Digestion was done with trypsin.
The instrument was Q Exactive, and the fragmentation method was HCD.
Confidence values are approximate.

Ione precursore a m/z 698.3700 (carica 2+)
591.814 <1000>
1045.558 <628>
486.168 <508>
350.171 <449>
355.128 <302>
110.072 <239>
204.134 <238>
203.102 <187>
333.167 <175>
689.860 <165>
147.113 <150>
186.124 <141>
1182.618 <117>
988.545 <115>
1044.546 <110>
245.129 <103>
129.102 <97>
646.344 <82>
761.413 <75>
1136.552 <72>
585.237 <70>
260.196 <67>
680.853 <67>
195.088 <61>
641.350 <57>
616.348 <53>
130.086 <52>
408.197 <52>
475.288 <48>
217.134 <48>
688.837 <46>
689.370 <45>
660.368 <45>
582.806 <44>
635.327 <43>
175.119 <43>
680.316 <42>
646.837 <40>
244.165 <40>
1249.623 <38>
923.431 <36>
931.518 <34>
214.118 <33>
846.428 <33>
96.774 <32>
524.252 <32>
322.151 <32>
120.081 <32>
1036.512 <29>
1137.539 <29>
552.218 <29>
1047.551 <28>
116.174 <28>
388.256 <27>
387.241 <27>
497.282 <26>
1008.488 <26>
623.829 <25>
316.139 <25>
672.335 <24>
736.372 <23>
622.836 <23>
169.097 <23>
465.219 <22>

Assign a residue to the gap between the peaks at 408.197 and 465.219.
The interval measures 57.022 and matches glycine (G), residue mass 57.021.

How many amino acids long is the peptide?
It has 15 residues.

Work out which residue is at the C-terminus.
The residue is lysine (K).

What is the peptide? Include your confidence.
NVHGGGLTGQSGAIK
Reliability: high, 99%

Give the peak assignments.
imm. H = 110.072 | y1-18 = 129.102 | y1-17 = 130.086 | y1 = 147.113 | a2 = 186.124 | int(HG) = 195.088 | b2 = 214.118 | y2 = 260.196 | b3-18 = 333.167 | y4 = 388.256 | b4 = 408.197 | b5 = 465.219 | y5 = 475.288 | b12-18^2 = 524.252 | y13-18^2 = 582.806 | y13^2 = 591.814 | b7 = 635.327 | y14^2 = 641.350 | y7 = 660.368 | precursor-18^2 = 689.370 | precursor-17^2 = 689.860 | b8 = 736.372 | y8 = 761.413 | y10 = 931.518 | y11 = 988.545 | b11 = 1008.488 | y12 = 1045.558 | b13 = 1136.552 | y13 = 1182.618 | b14 = 1249.623

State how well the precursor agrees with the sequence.
Computed m/z 698.3706, giving -0.8 ppm error.